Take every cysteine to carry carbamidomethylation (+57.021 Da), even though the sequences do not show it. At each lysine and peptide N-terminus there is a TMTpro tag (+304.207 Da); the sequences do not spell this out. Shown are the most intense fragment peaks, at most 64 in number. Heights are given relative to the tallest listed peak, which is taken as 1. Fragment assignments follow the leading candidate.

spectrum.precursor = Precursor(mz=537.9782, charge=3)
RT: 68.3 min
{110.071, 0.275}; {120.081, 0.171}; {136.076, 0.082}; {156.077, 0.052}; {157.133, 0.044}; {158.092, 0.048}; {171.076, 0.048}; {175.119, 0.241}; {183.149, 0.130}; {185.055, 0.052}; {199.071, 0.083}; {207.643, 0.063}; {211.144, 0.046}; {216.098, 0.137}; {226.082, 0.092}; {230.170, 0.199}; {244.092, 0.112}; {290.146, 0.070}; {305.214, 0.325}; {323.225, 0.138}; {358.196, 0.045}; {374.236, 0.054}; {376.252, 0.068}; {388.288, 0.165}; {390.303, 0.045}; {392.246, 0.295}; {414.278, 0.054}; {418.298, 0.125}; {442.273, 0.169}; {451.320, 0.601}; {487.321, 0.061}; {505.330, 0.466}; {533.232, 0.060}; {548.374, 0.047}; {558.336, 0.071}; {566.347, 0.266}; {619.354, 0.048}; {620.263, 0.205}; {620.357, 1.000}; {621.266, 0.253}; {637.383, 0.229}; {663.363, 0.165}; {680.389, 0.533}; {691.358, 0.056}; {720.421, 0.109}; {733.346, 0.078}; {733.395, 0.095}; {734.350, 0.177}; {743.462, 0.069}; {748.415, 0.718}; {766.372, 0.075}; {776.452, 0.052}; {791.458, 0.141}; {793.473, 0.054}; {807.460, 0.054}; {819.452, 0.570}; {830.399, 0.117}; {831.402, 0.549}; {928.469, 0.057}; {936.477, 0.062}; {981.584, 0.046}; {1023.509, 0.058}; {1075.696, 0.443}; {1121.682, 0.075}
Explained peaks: 451.320 = y1 +K, 566.347 = y2 +D, 680.389 = y3 +N, 793.473 = y4 +I, 392.246 = b1 +S, 505.330 = b2 +L, 620.357 = b3 +D, 748.415 = b4 +Q, 819.452 = b5 +A, 663.363 = y3-NH3, 776.452 = y4-NH3, 487.321 = b2-H2O, 720.421 = a4, 791.458 = a5, 216.098 = internal DQ-CO, 244.092 = internal DQ, 305.214 = cleaved tag
What it could be:
* SLDQAINDK [99%]
Elemental formula: C57[13C]14H120N14[15N]4O23 | Calculated monoisotopic mass: 1610.9125 Da | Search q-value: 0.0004 | Protein: Structural maintenance of chromosomes protein 3 (Smc3, Q9CW03) | Position in protein: 401-409 | Taxon: Mus musculus | Residues the ladder does not order: none

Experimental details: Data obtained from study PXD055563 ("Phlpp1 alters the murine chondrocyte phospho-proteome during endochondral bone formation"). The analysed material came from Mus musculus. The sample: material: chondrocytes; extract: total protein (unenriched); fraction: 01. Enzyme: trypsin. For these measurements the instrument was Orbitrap Fusion Lumos.